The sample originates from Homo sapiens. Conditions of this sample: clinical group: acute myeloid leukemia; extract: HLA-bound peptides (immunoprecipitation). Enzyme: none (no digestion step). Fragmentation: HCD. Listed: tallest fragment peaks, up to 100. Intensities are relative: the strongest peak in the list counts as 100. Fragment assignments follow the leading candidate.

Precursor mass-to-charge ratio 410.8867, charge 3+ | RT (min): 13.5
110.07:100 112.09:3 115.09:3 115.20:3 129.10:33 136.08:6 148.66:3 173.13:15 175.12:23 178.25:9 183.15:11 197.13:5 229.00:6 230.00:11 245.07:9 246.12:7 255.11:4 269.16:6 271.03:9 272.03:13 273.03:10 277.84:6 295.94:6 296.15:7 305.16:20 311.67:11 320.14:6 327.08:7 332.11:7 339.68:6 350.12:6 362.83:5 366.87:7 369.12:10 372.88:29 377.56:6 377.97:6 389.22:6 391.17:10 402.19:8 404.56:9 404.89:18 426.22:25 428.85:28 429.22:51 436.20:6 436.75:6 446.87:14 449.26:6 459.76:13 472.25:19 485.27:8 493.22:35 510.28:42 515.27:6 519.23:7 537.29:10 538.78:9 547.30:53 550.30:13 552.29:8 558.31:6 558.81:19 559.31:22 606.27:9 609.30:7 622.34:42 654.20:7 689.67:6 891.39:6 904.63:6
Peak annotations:
H immonium 110.07
R-NH3 immonium 112.09
y1 175.12
b5-H2O++ 296.15
b5++ 305.16
y5++ 311.67
precursor-H2O+++ 404.89
y3 426.22
internal-SIRD 472.25
y9-NH3++ 538.78
y9++ 547.30
b5 609.30
y5 622.34
Call: HSIRDPVHNR
Conf.: strong
Modified residues: none; Molecular formula: C51H83N21O15; Calculated monoisotopic mass: 1229.6378 Da; Matched intensity: 35%; Cleavages seen: 4 of 9; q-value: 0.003; Observed mass: 1229.638 Da